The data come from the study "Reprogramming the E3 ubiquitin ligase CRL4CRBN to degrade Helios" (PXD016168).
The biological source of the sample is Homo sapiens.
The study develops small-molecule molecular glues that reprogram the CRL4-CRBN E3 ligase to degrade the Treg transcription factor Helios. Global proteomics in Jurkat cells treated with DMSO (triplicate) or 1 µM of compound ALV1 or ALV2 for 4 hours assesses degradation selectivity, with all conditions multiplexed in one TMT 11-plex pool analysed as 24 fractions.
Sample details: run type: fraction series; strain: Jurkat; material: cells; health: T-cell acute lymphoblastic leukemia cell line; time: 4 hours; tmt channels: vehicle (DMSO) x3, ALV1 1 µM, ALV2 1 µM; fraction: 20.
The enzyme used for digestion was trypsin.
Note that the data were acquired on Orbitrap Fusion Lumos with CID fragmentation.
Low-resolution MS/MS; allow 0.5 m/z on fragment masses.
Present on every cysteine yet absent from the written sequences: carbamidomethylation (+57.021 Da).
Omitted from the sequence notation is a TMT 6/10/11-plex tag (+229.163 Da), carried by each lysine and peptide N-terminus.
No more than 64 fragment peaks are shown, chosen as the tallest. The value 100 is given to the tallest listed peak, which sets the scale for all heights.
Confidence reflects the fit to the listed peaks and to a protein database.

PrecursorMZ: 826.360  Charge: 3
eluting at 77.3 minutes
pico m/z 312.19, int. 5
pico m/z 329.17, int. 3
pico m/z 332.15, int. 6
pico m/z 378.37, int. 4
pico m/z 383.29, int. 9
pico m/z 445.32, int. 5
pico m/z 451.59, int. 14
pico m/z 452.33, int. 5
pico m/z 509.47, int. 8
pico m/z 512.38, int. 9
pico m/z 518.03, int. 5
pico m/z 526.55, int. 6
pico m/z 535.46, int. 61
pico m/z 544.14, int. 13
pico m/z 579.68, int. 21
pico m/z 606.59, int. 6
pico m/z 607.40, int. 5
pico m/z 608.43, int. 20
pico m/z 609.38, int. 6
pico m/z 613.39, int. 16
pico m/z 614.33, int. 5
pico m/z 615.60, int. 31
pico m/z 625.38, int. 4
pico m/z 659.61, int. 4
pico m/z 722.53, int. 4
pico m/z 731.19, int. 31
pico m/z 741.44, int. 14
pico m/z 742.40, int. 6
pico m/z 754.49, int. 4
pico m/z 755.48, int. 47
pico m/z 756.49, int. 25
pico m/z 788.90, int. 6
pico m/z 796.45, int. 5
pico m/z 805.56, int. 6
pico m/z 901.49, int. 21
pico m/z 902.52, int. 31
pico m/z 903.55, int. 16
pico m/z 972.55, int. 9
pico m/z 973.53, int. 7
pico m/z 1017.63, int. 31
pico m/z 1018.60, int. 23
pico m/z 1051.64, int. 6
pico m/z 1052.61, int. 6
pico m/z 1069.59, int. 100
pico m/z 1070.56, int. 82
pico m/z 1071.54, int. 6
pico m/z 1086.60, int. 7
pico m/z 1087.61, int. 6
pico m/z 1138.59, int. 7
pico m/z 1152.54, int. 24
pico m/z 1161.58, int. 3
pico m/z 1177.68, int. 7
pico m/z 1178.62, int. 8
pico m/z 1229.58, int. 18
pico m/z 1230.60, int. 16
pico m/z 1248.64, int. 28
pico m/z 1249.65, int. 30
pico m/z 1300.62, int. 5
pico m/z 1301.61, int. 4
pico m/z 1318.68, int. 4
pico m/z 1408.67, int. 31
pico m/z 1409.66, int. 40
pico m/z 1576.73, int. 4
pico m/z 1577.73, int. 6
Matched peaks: y2 312.19, y3 383.29, y4 512.38, y5 613.39, y6 741.44, y7 901.49, y8 972.55, y9 1069.59, y9^2 535.46, y10 1229.58, y10^2 615.60, y11 1300.62, y12^2 731.19, b2 445.32, b3 608.43, b4 755.48, b5 902.52, b6^2 509.47, b7 1177.68, b8 1248.64, b9 1408.67, b11 1576.73, y9-H2O 1051.64, y9-NH3 1052.61, b3 13C 609.38, y5 13C 614.33, y6 13C 742.40, b4 13C 756.49, b5 13C 903.55, y8 13C 973.53, y9 13C 1070.56, y11 13C 1301.61
Possible sequences:
  SQYFFDCACPACQTEAHR (confidence 99%)
Molecular formula: C102[13C]4H154N29[15N]O33S3 | Calculated monoisotopic mass: 2476.0561 Da | Matched intensity: 67% | Backbone bonds with an ion: 15 of 17 | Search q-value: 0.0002 | Protein's organism: Homo sapiens | Observed mass: 2476.058 Da | Stretches of unproven order: S1-Q2, H17-R18